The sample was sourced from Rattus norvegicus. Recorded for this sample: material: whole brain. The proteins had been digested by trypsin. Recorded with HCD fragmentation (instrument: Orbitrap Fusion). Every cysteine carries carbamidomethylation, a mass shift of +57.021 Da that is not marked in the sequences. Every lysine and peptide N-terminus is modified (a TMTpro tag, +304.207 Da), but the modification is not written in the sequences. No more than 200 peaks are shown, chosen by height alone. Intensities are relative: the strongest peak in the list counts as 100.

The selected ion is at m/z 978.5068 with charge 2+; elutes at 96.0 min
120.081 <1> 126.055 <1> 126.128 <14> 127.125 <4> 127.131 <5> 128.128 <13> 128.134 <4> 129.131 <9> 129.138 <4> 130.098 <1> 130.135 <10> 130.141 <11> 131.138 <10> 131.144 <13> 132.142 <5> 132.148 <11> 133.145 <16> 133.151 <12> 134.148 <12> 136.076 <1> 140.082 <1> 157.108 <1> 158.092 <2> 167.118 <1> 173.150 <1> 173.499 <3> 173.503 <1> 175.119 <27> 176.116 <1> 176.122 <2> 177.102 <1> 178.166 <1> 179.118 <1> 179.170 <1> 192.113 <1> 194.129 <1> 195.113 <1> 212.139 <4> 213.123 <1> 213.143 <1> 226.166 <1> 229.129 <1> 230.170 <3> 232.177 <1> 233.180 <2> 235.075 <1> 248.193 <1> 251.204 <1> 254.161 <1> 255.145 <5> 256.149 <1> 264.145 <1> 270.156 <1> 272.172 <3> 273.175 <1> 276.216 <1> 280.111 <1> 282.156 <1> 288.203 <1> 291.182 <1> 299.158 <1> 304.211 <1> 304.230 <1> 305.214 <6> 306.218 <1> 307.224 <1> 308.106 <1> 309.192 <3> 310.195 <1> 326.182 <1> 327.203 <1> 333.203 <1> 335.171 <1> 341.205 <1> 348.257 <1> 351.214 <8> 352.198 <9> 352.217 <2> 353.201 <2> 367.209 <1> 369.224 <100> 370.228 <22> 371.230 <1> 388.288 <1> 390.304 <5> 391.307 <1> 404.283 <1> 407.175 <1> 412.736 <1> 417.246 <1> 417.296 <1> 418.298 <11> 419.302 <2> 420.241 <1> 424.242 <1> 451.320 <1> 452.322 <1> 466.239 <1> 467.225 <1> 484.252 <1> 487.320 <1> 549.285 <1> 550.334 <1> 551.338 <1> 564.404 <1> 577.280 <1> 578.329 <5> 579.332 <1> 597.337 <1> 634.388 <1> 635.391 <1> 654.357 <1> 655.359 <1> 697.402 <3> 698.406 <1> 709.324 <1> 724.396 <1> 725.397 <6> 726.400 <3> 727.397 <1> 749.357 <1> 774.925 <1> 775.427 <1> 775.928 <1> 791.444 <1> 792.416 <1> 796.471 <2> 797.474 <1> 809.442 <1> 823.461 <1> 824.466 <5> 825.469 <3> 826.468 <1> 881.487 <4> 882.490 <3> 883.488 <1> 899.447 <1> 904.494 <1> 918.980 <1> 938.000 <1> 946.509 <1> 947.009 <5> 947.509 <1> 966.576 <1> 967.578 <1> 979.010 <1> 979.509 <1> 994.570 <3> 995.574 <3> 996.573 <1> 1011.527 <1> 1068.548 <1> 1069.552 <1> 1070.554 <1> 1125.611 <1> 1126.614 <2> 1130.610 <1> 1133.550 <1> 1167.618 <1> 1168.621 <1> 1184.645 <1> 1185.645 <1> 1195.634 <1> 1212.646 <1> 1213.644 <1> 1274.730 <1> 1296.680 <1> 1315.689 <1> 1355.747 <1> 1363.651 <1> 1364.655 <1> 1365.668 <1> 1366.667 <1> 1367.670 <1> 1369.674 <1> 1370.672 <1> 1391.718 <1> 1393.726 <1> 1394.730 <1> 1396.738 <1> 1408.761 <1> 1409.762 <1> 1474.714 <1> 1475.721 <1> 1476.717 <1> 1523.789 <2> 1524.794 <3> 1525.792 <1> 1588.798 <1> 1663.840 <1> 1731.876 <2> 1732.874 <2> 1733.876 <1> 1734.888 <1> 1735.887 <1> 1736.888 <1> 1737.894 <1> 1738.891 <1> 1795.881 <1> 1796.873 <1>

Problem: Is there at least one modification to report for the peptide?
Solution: Yes. What should be reported: oxidation on M9.

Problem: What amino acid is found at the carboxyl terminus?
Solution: Arginine (R)

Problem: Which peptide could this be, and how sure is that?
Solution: LCFVGLMSM[Oxidation]IDPPR
Confidence: fairly high

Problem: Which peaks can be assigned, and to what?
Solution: Imm-F 120.08, reporter ion 126.13, reporter ion 127.13, reporter ion 127.13, reporter ion 128.13, reporter ion 128.13, reporter ion 129.13, reporter ion 129.14, reporter ion 130.14, reporter ion 130.14, reporter ion 131.14, reporter ion 131.14, reporter ion 132.14, reporter ion 132.15, reporter ion 133.15, reporter ion 133.15, reporter ion 134.15, y1-H2O 157.11, y1-NH3 158.09, int PP-CO 167.12, y1 175.12, y1 isotope 176.12, int PP 195.11, int SM[Oxidation] 235.08, y2-H2O 254.16, y2-NH3 255.15, y2-NH3 isotope 256.15, y2 272.17, y2 isotope 273.18, int CF-CO 280.11, intact tag 305.21, intact tag isotope 306.22, int CF 308.11, y3-H2O 351.21, y3-NH3 352.20, y3-H2O isotope 352.22, y3-NH3 isotope 353.20, y3 369.22, y3 isotope 370.23, y3 2nd isotope 371.23, a1 390.30, a1 isotope 391.31, int CFV 407.18, b1 418.30, b1 isotope 419.30, y4-H2O 466.24, y4-NH3 467.23, y4 484.25, a2 550.33, a2 isotope 551.34, b2 578.33, b2 isotope 579.33, y5 597.34, a3 697.40, a3 isotope 698.41, b3 725.40, b3 isotope 726.40, b3 2nd isotope 727.40, a4 796.47, a4 isotope 797.47, b4 824.47, b4 isotope 825.47, b4 2nd isotope 826.47, b5 881.49, b5 isotope 882.49, b5 2nd isotope 883.49, precursor-CH4SO^2 946.51, a6 966.58, a6 isotope 967.58, b6 994.57, b6 isotope 995.57, b6 2nd isotope 996.57, y9-CH4SO 1011.53, y10-CH4SO 1068.55, y10-CH4SO isotope 1069.55, y10-CH4SO 2nd isotope 1070.55, b7 1125.61, b7 isotope 1126.61, y11-CH4SO 1167.62, a8 1184.65, a8 isotope 1185.65, b8 1212.65, b8 isotope 1213.64, b10-CH4SO 1408.76, b10-CH4SO isotope 1409.76, y13-CH4SO 1474.71, b11-CH4SO 1523.79